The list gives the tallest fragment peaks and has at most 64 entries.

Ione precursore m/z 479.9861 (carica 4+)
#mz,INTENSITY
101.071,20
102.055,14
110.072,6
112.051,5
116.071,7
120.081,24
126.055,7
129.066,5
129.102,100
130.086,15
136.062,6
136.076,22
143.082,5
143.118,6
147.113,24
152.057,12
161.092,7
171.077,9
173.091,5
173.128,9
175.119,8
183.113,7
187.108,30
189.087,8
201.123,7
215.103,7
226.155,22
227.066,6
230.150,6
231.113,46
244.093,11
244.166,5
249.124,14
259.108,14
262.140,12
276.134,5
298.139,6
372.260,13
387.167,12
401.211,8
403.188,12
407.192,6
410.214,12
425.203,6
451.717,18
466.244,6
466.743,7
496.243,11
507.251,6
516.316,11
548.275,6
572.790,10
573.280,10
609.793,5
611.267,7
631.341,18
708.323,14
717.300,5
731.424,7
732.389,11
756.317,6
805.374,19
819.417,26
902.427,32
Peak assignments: y1 +K at 147.113, y2 +D at 262.140, y3 +Y at 425.203, y4 +A at 496.243, y5 +D at 611.267, y6 +P at 708.323, y7 +P at 805.374, y7++ at 403.188, y8 +P at 902.427, y8++ at 451.717, b2 +VT at 201.123, y1-H2O at 129.102, y1-NH3 at 130.086, y3-H2O at 407.192, y9-NH3++ at 507.251, b2-H2O at 183.113, b10-NH3++ at 548.275, a2 at 173.128, immonium Q at 101.071, immonium E at 102.055, immonium Y at 136.076
Top candidate: VTKDEQDAKPPPDAYDK
Est. probability: 99%
Lower-ranked matches: none
Modifications: none; Formula: C83H129N21O31; Theoretical neutral mass: 1915.9163 Da; Mass error: -0.5 ppm; Share of listed intensity explained: 44%; Bond coverage: 9 of 16; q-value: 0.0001; Protein: Nucleolar protein 14 homolog (l(3)07882, Q9VEJ2); Protein's organism: Drosophila melanogaster; Measured neutral mass: 1915.915 Da; Order not fixed by the main ion series: V1-T2, K3-K9

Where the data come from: Organism of origin: Drosophila melanogaster. Cleavage enzyme: trypsin. Measured on Q Exactive (HCD).